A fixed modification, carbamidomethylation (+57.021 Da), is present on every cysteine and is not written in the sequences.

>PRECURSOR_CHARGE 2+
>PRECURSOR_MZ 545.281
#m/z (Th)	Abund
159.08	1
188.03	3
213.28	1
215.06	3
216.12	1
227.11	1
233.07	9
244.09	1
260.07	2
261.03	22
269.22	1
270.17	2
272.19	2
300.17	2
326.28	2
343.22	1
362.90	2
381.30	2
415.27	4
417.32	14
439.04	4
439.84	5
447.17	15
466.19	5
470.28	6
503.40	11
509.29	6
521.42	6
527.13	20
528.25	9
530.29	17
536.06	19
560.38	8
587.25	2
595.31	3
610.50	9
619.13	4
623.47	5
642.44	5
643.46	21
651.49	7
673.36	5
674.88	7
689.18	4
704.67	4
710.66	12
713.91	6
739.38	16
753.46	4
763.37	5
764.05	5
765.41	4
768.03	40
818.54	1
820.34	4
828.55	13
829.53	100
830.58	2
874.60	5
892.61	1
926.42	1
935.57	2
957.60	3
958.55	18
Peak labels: 270.17 [y(2) +DK(+8)] | 417.32 [y(3) +F] | 530.29 [y(4) +L] | 643.46 [y(5) +I] | 829.53 [y(6) +W] | 415.27 [y(6) 2+] | 958.55 [y(7) +E] | 261.03 [b(2) +ME] | 447.17 [b(3) +W] | 560.38 [b(4) +I] | 673.36 [b(5) +L] | 820.34 [b(6) +F] | 935.57 [b(7) +D] | 233.07 [a(2)] | 159.08 [immonium W] | 830.58 [y(6) M+1]
Suggested sequence: MEWILFDK(+8) (prob. 0.99)
Modified residues: a heavy SILAC label on K8; Molecular formula: C46[13C]6H76N8[15N]2O13S; Theoretical neutral mass: 1088.5456 Da; Matched intensity: 46%; Bond coverage: 7 of 7; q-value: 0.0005; Protein's organism: Staphylococcus aureus

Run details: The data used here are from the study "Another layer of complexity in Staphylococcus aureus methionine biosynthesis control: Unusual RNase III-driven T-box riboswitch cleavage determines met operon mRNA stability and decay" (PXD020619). Species: Staphylococcus aureus subsp. aureus str. Newman. Sample details: strain: Newman; material: cells; medium: chemically defined medium without methionine; treatment: methionine addition after methionine deprivation; dose: 10 mM methionine. The proteins were cleaved with trypsin. MS2 resolution: low (0.5 m/z tolerance).